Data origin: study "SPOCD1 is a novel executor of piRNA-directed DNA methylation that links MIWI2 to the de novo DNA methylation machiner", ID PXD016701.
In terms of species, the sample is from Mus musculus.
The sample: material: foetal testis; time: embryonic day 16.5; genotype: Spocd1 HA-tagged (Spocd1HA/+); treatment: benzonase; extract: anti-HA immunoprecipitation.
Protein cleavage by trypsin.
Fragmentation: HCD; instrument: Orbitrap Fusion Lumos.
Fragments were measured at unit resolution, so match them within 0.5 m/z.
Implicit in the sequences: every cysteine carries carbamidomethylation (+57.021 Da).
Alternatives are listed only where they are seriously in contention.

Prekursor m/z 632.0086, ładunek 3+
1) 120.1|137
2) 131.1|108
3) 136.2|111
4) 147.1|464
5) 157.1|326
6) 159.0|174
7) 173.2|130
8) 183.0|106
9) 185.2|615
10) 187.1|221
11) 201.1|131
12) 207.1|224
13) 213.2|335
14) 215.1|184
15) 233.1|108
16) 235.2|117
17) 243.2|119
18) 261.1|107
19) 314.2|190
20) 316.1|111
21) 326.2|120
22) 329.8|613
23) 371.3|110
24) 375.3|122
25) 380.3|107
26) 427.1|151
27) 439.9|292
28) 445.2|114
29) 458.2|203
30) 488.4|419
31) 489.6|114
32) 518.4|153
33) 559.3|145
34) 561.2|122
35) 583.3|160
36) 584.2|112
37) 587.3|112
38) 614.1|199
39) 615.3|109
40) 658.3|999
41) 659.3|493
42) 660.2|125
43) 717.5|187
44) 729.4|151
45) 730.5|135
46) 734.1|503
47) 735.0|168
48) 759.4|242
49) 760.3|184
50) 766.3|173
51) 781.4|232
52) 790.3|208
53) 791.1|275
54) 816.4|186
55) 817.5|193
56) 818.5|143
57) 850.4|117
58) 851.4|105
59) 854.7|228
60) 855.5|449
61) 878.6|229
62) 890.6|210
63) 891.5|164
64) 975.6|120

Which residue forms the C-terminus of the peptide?
Arginine, written R.

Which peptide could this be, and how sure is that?
SFEPPPYTPPPILSPVR (95%)

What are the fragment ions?
488.4 (y9^2) | 157.1 (y1-H2O) | 439.9 (y8^2) | 781.4 (y7) | 878.6 (y8) | 207.1 (a2) | 458.2 (y4) | 717.5 (y13^2) | 766.3 (y14^2) | 120.1 (imm F) | 975.6 (y9) | 235.2 (b2) | 136.2 (imm Y) | 371.3 (y3)

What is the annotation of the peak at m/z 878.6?
m/z 878.6 represents y8, namely the last 8 residues (PPILSPVR), charge 1+.

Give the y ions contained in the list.
y3, y4, y7, y8, y9, y13 and y14.

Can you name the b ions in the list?
b2.